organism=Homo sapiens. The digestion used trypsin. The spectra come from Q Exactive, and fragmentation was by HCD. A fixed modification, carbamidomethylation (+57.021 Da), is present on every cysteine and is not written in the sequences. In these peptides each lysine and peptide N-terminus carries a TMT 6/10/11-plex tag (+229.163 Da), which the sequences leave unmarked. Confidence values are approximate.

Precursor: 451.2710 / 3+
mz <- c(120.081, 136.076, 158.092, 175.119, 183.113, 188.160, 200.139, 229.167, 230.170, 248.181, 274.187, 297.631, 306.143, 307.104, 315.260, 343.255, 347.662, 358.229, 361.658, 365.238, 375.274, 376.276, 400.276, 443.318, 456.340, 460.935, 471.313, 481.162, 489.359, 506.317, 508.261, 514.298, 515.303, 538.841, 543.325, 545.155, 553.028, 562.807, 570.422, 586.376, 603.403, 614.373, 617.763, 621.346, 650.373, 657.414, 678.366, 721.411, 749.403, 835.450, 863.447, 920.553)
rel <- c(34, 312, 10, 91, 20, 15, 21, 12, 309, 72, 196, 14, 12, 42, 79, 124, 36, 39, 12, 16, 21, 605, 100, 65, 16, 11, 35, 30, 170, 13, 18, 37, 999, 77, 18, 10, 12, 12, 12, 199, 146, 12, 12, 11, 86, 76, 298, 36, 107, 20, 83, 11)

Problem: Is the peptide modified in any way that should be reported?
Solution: None to report.

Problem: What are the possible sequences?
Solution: LGDYANLK - 0.99

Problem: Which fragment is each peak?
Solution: 515.303 b3+, 376.276 y1+, 136.076 Y immonium, 230.170 intact tag, 678.366 b4+, 586.376 y3-NH3+, 489.359 y2+, 603.403 y3+, 343.255 b1+, 749.403 b5+, 400.276 b2+, 650.373 a4+, 863.447 b6+, 315.260 a1+, 657.414 y4-NH3+, 721.411 a5+, 835.450 a6+

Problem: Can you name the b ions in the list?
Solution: b1, b2, b3, b4, b5 and b6.

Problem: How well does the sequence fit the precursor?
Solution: A theoretical m/z of 451.2710 puts the error at -0.1 ppm.

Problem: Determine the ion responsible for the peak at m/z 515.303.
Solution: Ion b3+ is the peak at m/z 515.303: the first 3 residues (LGD), charge 1+.